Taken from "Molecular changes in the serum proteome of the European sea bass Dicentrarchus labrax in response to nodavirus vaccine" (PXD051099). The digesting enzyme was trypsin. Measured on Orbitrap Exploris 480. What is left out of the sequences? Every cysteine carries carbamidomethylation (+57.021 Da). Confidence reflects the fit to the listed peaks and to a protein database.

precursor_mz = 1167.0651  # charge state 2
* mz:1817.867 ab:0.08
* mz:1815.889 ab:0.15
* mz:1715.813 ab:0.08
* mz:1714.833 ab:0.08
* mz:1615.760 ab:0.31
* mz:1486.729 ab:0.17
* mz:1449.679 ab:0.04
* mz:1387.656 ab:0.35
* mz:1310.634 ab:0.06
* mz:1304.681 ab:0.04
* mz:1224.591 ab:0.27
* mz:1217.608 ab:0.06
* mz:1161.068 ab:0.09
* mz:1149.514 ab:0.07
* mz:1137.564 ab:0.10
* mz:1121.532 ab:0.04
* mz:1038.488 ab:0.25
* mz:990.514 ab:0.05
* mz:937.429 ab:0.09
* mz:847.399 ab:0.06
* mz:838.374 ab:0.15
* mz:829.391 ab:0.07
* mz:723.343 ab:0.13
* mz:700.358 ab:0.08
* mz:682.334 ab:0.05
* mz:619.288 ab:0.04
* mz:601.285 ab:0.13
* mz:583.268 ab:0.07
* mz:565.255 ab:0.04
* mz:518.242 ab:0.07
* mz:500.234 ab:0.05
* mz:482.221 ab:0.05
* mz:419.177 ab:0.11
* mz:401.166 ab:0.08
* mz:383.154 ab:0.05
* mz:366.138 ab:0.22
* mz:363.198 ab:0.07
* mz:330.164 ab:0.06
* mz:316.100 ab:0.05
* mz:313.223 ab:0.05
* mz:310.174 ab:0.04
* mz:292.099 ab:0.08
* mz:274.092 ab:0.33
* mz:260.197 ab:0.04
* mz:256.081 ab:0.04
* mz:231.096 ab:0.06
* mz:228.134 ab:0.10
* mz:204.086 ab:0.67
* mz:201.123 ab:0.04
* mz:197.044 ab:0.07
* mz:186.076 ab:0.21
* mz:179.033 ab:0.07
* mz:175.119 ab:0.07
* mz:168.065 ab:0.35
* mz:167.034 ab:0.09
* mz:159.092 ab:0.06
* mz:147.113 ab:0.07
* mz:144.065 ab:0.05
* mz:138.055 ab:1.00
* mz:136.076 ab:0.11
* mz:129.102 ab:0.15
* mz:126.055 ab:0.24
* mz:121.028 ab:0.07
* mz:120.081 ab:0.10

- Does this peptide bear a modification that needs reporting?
  No.

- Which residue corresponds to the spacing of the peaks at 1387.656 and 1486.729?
  Difference 99.073, in line with valine (V) (residue mass 99.068).

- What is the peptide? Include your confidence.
  STTEVTVEVYSVTVDCTVTSR [99%]

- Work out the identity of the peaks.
  136.076 is imm. Y, 175.119 is y1, 330.164 is internal TEV, 363.198 is y3, 401.166 is b4-H2O, 419.177 is b4, 500.234 is b5-H2O, 518.242 is b5, 601.285 is b6-H2O, 619.288 is b6, 700.358 is b7-H2O, 723.343 is y6, 829.391 is b8-H2O, 838.374 is y7, 847.399 is b8, 937.429 is y8, 1038.488 is y9, 1137.564 is y10, 1224.591 is y11, 1387.656 is y12, 1486.729 is y13, 1615.760 is y14, 1714.833 is y15, 1815.889 is y16